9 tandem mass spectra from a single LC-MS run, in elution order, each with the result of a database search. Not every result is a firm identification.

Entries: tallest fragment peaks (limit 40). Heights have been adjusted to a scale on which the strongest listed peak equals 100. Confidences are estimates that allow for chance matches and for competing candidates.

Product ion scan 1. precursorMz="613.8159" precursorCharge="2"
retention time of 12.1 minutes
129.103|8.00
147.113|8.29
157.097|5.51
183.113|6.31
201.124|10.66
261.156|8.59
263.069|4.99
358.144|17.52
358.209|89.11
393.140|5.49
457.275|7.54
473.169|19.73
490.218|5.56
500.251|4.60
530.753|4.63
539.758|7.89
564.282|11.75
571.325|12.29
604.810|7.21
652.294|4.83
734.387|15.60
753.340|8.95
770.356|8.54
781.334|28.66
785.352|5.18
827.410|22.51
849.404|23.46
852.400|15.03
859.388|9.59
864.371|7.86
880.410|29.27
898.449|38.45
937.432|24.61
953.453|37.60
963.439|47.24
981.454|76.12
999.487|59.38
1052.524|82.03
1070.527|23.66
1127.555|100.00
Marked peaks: y1 at 147.11 | y7 at 827.41 | y8 at 898.45 | y9 at 999.49 | y9 2+ at 500.25 | y10 at 1070.53 | y11 at 1127.56 | y11 2+ at 564.28 | b2 at 157.10 | b8 at 781.33 | b9 at 880.41 | b10 at 981.45 | y10-H2O at 1052.52 | b10-H2O at 963.44 | a2 at 129.10 | a8 at 753.34 | a10 at 953.45 | precursor-H2O 2+ at 604.81 | internal VT-H2O at 183.11 | internal VT at 201.12
What it could be:
- VGATATEEVTVK with a sodium ion in place of a proton (+21.982 Da) (unlocalised) | 90%
Observed mass: 1225.617 Da

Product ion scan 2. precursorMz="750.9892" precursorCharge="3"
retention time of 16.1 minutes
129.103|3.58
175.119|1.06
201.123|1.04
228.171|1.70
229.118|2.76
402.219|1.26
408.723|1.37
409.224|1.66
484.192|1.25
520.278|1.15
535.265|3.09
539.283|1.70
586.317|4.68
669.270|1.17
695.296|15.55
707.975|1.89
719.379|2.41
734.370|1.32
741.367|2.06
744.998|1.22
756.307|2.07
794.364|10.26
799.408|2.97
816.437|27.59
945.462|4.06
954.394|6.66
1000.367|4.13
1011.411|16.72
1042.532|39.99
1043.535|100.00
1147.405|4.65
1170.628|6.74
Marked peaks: y1 at 175.12 | y4 at 535.27 | y5 at 695.30 | y6 at 794.36 | y7 at 954.39 | y8 at 1011.41 | b6 at 734.37
What it could be:
- SKEEIFEM[Oxidation]NNGC[Carbamidomethyl]VC[Carbamidomethyl]C[Carbamidomethyl]TVR isolated at M+2 | 70%
- SKEEIFEM[Oxidation]NN[Deamidated]GC[Carbamidomethyl]VC[Carbamidomethyl]C[Carbamidomethyl]TVR isolated at M+1 | 15%
Observed mass: 2249.946 Da (M+2 peak)

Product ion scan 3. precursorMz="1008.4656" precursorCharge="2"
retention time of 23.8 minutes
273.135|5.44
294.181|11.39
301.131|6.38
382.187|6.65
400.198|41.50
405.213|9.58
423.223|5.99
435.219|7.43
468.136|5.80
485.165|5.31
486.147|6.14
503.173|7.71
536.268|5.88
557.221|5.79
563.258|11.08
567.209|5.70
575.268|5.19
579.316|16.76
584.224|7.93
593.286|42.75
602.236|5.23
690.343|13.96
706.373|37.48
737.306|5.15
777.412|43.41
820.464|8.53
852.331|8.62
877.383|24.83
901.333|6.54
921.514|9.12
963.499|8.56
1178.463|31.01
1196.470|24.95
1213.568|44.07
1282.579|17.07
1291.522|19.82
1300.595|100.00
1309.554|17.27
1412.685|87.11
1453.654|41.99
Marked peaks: y2 at 294.18 | y3 at 423.22 | y5 at 579.32 | y7 at 820.46 | y8 at 921.51 | y12 at 1453.65 | y14 2+ at 877.38 | b3 at 400.20 | b4 at 563.26 | b5 at 737.31 | b6 at 852.33 | b9 at 1196.47 | b10 at 1309.55 | y3-H2O at 405.21 | y6-NH3 at 690.34 | b3-H2O at 382.19 | b9-H2O at 1178.46 | b10-H2O at 1291.52
What it could be:
- YVHYC[Propionamide]DNETIQGVEFK | 90%
Calculated monoisotopic mass: 2014.9095 Da | Precursor mass error: +3.6 ppm | Bond coverage: 11 of 15 | Observed mass: 2014.917 Da | Residues the ladder does not order: Y1-V2, N7-E8, G12-V13, F15-K16

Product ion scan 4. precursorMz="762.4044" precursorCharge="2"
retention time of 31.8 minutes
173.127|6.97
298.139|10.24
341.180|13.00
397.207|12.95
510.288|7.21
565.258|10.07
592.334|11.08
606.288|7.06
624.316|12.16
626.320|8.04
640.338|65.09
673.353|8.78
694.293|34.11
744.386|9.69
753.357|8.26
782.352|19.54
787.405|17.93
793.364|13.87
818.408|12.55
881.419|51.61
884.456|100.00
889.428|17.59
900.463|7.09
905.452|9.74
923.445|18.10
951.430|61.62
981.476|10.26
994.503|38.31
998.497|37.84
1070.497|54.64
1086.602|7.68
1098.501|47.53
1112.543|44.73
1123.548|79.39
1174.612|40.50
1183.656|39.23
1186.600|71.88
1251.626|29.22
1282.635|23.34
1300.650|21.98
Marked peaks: y6 at 782.35 | y7 at 881.42 | y8 at 994.50 | y9 at 1123.55 | y10 at 1251.63 | y10 2+ at 626.32
What it could be:
- TGLKEIVNWSYGR isolated at M+1 | 90%
Calculated monoisotopic mass: 1521.7940 Da | Bond coverage: 5 of 12 | Observed mass: 1522.794 Da (M+1 peak) | Residues the ladder does not order: T1-L3, N8-R13

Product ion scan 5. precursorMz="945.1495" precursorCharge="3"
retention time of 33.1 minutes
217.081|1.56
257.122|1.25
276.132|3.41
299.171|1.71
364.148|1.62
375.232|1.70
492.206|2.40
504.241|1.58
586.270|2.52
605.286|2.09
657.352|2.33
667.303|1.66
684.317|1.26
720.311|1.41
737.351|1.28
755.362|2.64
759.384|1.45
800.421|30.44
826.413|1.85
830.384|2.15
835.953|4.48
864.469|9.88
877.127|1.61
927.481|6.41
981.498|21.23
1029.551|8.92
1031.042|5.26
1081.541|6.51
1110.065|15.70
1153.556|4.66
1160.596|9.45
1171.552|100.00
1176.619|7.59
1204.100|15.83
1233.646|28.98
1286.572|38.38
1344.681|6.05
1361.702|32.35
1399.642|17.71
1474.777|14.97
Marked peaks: y3 at 375.23 | y7 at 800.42 | y9 at 1029.55 | y10 at 1176.62 | y11 at 1233.65 | y12 at 1361.70 | y13 at 1474.78 | y15 2+ at 835.95 | y16 2+ at 864.47 | y18 2+ at 981.50 | y19 2+ at 1031.04 | y20 2+ at 1081.54 | y21 2+ at 1110.07 | y22 2+ at 1160.60 | y23 2+ at 1204.10 | b3 at 299.17 | y12-NH3 at 1344.68 | b8-H2O at 755.36 | internal QQ at 257.12
What it could be:
- AVQQSTGTVAM[Dioxidation]GPVIQGFTKPVNDLSR | 90%
Calculated monoisotopic mass: 2832.4440 Da | Precursor mass error: -6.1 ppm | Bond coverage: 16 of 26 | Observed mass: 2832.427 Da | Residues the ladder does not order: A1-Q3, A10-M11, P13-V14, T19-K20, P21-D24, L25-R27

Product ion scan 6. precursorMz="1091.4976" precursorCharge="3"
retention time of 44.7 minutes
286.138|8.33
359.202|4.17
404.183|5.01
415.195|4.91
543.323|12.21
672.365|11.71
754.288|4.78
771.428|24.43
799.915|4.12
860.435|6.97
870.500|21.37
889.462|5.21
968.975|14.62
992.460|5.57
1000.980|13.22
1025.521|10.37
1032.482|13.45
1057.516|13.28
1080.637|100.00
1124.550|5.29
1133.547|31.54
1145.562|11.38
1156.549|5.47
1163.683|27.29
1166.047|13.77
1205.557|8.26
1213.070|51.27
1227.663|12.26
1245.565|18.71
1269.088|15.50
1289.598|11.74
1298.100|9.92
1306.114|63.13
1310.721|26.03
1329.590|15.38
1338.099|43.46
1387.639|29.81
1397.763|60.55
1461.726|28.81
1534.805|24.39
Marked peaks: y3 at 359.20 | y5 at 543.32 | y6 at 672.37 | y7 at 771.43 | y8 at 870.50 | y10 at 1080.64 | y11 at 1227.66 | y14 2+ at 799.92 | y18 2+ at 1000.98 | y19 2+ at 1057.52 | y22 2+ at 1245.57 | y24 2+ at 1338.10 | b3 at 286.14 | y13-CH4SO at 1397.76 | y18-CH4SO 2+ at 968.98 | y18-NH3 2+ at 992.46 | y19-CH4SO 2+ at 1025.52 | y21-H2O 2+ at 1156.55 | y24-CH4SO 2+ at 1306.11 | y24-NH3 2+ at 1329.59 | b4-H2O at 415.20
What it could be:
- EGVFYGQC[Carbamidomethyl]SEIC[Carbamidomethyl]GANHSFM[Oxidation]PIVVEAISPR isolated at M+2 | 85%
Calculated monoisotopic mass: 3269.4944 Da | Bond coverage: 13 of 28 | Observed mass: 3271.471 Da (M+2 peak) | Residues the ladder does not order: E1-V3, F4-Y5, G6-Q7, C8-E10, C12-N15, H16-F18, P20-I21, A25-I26, S27-R29

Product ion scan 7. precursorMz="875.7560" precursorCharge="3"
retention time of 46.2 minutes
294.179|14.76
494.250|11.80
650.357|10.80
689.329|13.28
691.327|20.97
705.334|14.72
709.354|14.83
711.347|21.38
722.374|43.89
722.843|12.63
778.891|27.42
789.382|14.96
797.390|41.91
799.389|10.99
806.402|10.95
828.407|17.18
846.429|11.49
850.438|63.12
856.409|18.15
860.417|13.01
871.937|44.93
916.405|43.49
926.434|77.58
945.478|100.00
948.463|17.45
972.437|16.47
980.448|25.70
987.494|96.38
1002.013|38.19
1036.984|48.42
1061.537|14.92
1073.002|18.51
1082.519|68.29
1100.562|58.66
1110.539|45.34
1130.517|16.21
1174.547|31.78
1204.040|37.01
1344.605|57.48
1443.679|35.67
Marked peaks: y7 at 705.33 | y13 at 1344.61 | y14 at 1443.68 | y15 2+ at 778.89 | y17 2+ at 871.94 | y18 2+ at 945.48 | y19 2+ at 1002.01 | y21 2+ at 1110.54
What it could be:
- VASM[Oxidation]GC[Carbamidomethyl]LFSVIVAEARPDDEGSGLK isolated at M+1 | 90%
Calculated monoisotopic mass: 2623.2622 Da | Bond coverage: 8 of 24 | Observed mass: 2624.246 Da (M+1 peak) | Residues the ladder does not order: V1-M4, G5-C6, S9-V10, A13-D18, D19-K25

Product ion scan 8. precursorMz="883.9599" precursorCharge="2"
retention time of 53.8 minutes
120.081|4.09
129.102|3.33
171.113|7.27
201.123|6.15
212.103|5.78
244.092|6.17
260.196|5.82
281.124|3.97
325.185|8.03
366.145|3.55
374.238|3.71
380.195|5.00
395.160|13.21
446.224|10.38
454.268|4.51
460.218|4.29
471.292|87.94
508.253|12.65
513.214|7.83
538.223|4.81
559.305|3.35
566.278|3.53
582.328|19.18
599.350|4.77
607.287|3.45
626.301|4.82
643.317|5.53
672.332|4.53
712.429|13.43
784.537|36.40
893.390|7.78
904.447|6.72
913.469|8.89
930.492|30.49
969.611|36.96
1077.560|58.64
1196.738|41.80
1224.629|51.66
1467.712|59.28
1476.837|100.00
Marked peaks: y2 at 260.20 | y3 at 374.24 | y4 at 471.29 | y5 at 599.35 | y6 at 712.43 | y7 at 930.49 | y8 at 1077.56 | y9 at 1224.63 | y12 at 1467.71 | b2 at 201.12 | y1-H2O at 129.10 | y4-NH3 at 454.27 | y5-NH3 at 582.33 | y7-NH3 at 913.47 | b7-H2O at 672.33 | internal PN at 212.10 | internal GGE at 244.09 | internal PNL at 325.19 | internal FW[Dioxidation] at 366.15 | internal W[Dioxidation]LQ at 460.22 | internal FW[Dioxidation]LQ at 607.29 | Imm-F at 120.08
What it could be:
- LSVGGEFFW[Dioxidation]LQPNLK | 90%
Calculated monoisotopic mass: 1765.9039 Da | Precursor mass error: +0.8 ppm | Bond coverage: 10 of 14 | Observed mass: 1765.905 Da | Residues the ladder does not order: L1-S2, G4-E6, L14-K15

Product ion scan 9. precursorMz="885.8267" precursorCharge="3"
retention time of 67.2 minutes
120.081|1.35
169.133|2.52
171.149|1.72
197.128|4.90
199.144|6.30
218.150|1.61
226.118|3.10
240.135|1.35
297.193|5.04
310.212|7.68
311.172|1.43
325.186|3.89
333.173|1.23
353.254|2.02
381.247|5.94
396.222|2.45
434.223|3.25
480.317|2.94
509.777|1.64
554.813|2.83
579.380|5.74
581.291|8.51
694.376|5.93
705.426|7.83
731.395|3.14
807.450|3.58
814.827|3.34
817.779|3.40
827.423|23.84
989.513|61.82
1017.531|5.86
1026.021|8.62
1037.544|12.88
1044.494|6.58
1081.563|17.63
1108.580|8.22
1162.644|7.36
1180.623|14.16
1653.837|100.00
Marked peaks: none made
What it could be: not identified
Observed mass: 2654.458 Da

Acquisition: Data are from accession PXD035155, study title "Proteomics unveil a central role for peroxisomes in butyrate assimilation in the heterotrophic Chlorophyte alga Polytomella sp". Sample: Polytomella sp. SAG 198.80. Sample details: strain: SAG 198.80; material: cells; medium: HAP medium with acetate (1 gC/L); time: exponential growth phase. The peptides result from digestion with trypsin. The instrument was Q Exactive HF.